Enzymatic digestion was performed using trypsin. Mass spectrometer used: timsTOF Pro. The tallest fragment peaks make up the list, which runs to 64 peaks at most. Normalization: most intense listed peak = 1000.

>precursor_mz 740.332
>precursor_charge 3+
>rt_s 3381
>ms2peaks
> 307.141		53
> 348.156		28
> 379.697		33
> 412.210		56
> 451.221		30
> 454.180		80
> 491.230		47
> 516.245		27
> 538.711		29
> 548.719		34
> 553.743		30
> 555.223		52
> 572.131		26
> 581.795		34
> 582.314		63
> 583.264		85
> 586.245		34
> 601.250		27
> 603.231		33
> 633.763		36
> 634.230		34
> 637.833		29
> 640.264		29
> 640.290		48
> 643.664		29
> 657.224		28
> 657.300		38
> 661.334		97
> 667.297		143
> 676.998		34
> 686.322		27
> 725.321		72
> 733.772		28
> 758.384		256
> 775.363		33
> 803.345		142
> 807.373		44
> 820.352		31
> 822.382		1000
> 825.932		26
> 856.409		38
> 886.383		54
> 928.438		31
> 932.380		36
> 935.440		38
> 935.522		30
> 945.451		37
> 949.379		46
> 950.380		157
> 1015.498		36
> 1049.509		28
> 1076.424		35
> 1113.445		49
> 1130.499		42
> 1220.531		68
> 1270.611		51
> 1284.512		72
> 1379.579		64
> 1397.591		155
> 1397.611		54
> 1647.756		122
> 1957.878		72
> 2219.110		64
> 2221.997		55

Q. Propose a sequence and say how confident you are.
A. {"MHSINGYM(ox)YGNLPGLTM(ox)C(cam)K": "firm"}

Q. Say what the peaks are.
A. y(7) (822.382) | y(7)-CH4SO (758.384) | b(8) (950.380) | b(12) (1397.591) | b(7) (803.345) | y(6)-CH4SO (661.334) | b(5) (583.264) | y(3) (454.180) | b(11) (1284.512) | y(6) (725.321) | b(12)-H2O (1379.579) | b(8)-CH4SO (886.383) | y(2) (307.141) | y(4) (555.223) | b(9) (1113.445) | b(6) (640.290) | y(4)-CH4SO (491.230) | b(8)-H2O (932.380) | b(11)-H2O^2 (633.763) | b(9)-NH3^2 (548.719) | y(9) (1049.509) | y(9)-H2O^2 (516.245)

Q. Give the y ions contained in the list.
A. y2, y3, y4, y6, y7 and y9.

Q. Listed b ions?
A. b5, b6, b7, b8, b9, b11 and b12.

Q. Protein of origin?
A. ferroxidase (cp, A0A8K9X9D6, Oncorhynchus mykiss), residues 613 to 631 (shared; other genes: 3).

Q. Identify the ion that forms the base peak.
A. The peak at m/z 822.382 belongs to y(7), i.e. the last 7 residues (PGLTMCK), charge 1+.